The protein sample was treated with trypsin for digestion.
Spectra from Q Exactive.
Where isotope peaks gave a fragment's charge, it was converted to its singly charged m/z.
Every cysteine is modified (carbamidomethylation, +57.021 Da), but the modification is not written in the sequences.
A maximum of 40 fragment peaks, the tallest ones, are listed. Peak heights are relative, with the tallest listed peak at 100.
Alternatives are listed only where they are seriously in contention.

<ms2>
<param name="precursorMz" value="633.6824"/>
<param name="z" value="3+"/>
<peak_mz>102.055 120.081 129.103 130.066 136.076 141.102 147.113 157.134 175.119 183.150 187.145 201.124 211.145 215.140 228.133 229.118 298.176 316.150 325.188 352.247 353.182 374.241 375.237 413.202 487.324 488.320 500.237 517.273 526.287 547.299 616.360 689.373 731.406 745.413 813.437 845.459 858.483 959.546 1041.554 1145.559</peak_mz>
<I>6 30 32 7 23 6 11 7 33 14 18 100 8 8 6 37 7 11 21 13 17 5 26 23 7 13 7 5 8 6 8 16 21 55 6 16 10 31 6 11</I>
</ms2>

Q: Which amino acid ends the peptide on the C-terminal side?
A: That is lysine (K).

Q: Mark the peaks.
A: 147.113 (y1); 374.241 (y3); 487.324 (y4); 616.360 (y5); 745.413 (y6); 858.483 (y7); 959.546 (y8); 229.118 (b2); 316.150 (b3); 413.202 (b4); 526.287 (b5); 1041.554 (b10); 129.103 (y1-H2O); 201.124 (a2); 183.150 (PI-CO internal); 187.145 (TL-CO internal); 211.145 (PI internal); 215.140 (TL internal); 228.133 (LN internal); 298.176 (ISP internal); 102.055 (immonium E)

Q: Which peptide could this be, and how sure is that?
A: DISPISDIVTLEELNLK - secure

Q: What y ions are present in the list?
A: y1, y3, y4, y5, y6, y7 and y8.

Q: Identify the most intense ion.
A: It is a2 at m/z 201.124: the first 2 residues (DI), charge 1+, minus CO.

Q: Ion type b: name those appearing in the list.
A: b2, b3, b4, b5 and b10.

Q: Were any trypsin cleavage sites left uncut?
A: Missed sites: 0.